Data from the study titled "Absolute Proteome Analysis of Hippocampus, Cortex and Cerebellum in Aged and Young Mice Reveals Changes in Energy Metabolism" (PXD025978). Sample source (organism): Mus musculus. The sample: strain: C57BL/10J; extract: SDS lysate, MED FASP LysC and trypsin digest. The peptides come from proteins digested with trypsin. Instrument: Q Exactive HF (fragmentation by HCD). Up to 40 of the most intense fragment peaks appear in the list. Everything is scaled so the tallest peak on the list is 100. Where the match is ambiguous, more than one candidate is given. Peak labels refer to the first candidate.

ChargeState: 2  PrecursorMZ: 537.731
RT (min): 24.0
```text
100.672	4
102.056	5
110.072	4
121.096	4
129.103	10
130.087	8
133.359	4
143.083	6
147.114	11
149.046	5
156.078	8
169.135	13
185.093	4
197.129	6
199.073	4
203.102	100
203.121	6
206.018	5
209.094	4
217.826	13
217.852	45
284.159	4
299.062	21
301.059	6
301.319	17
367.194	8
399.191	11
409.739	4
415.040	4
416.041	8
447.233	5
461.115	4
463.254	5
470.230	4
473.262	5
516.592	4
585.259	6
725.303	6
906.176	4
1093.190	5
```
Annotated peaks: 203.102 [y2], 197.129 [b2], 284.159 [b3], 399.191 [b4], 470.230 [b5], 585.259 [b6], 185.093 [y2-H2O], 725.303 [b8-H2O], 169.135 [a2], 102.056 [immonium E]
Candidate: PVSDADASEPS 99%
Modified residues: none
Matched intensity: 40%
Protein: Golgi reassembly-stacking protein 2 (Gorasp2, Q99JX3)
Location: 441-451
Measured neutral mass: 1073.447 Da